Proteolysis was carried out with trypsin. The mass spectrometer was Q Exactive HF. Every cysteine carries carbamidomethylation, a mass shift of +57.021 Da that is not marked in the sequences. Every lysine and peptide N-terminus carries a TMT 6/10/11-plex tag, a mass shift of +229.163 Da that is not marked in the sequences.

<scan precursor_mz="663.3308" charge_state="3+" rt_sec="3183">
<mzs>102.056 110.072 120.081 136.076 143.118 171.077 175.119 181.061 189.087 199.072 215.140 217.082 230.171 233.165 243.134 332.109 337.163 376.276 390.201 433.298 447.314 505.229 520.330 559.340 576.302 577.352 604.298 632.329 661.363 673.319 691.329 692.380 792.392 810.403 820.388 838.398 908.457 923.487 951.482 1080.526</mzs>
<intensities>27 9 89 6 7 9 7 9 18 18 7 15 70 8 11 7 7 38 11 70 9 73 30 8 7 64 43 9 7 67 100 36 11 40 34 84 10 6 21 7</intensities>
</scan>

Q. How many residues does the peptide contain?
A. Length: 14 residues.

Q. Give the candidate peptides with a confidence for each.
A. {"CDVSFLESEDGSGK": 0.99}

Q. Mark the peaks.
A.
| m/z | ion |
|---|---|
| 691.33 | b4 |
| 120.08 | immonium F |
| 838.40 | b5 |
| 505.23 | b2 |
| 433.30 | y2 |
| 230.17 | intact tag |
| 673.32 | b4-18 |
| 577.35 | y4 |
| 604.30 | b3 |
| 810.40 | a5 |
| 376.28 | y1 |
| 692.38 | y5 |
| 820.39 | b5-18 |
| 520.33 | y3 |
| 102.06 | immonium E |
| 951.48 | b6 |
| 199.07 | int ES-18 |
| 189.09 | int ES-28 |
| 217.08 | int ES |
| 390.20 | b1 |
| 243.13 | int LE |
| 908.46 | y7 |
| 559.34 | y4-18 |
| 332.11 | int SED |
| 576.30 | a3 |
| 1080.53 | b7 |
| 215.14 | int LE-28 |
| 923.49 | a6 |

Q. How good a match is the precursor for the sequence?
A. The computed m/z is 663.3276; the error is therefore +4.8 ppm.

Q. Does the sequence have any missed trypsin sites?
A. Zero.

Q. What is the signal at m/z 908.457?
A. What appears at m/z 908.457 is y7, namely the last 7 residues (SEDGSGK), charge 1+.